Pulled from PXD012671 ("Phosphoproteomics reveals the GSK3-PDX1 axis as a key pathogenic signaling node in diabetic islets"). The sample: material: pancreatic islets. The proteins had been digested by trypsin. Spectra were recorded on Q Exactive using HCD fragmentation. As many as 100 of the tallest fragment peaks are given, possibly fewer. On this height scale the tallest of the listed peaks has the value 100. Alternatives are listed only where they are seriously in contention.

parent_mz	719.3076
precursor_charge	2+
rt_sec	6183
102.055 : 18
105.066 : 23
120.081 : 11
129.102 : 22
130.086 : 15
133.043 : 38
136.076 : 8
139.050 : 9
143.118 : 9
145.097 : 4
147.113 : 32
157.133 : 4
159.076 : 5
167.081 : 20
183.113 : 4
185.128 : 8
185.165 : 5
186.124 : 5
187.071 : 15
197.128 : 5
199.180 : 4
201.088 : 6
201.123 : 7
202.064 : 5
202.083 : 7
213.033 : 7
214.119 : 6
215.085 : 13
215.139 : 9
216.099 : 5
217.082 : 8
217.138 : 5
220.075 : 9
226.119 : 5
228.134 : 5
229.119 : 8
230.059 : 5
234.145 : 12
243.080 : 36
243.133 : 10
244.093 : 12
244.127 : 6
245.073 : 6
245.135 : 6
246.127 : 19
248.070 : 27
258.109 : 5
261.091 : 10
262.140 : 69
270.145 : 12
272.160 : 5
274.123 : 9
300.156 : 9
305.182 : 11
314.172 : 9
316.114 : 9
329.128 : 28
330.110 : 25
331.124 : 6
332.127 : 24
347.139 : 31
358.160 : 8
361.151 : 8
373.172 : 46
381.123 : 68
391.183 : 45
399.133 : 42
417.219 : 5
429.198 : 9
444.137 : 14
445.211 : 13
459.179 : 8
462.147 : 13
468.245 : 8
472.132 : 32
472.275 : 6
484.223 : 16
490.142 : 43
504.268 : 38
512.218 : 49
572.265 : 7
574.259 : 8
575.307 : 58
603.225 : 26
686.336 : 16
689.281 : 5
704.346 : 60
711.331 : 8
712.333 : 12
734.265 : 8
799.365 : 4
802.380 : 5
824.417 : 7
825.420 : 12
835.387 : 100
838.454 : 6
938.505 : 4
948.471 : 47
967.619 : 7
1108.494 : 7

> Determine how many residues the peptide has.
It contains 12 residues.

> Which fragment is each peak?
102.055 = immonium E; 129.102 = y1-18; 130.086 = y1-17; 133.043 = immonium C(cam); 147.113 = y1; 157.133 = internal AL-28; 185.128 = internal AL; 201.088 = internal EA; 215.085 = a2; 215.139 = internal LE-28; 220.075 = internal SC[Carbamidomethyl]-28; 230.059 = internal SC[Carbamidomethyl]-18; 243.080 = b2; 243.133 = internal LE; 244.127 = y2-18; 246.127 = internal C[Carbamidomethyl]L-28; 248.070 = internal SC[Carbamidomethyl]; 261.091 = internal ME; 262.140 = y2; 274.123 = internal C[Carbamidomethyl]L; 314.172 = internal EAL; 330.110 = b3; 332.127 = internal MEA; 358.160 = internal LED; 361.151 = internal SC[Carbamidomethyl]L; 373.172 = y3-18; 391.183 = y3; 429.198 = internal ALED; 445.211 = internal LMEA; 462.147 = a4; 472.132 = b4-18; 490.142 = b4; 504.268 = y4; 575.307 = y5; 603.225 = b5; 686.336 = y6-18; 704.346 = y6; 734.265 = b6; 835.387 = y7; 948.471 = y8; 1108.494 = y9

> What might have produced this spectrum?
[Gln->pyro-Glu]-QMSC[Carbamidomethyl]LMEALEDK, almost certain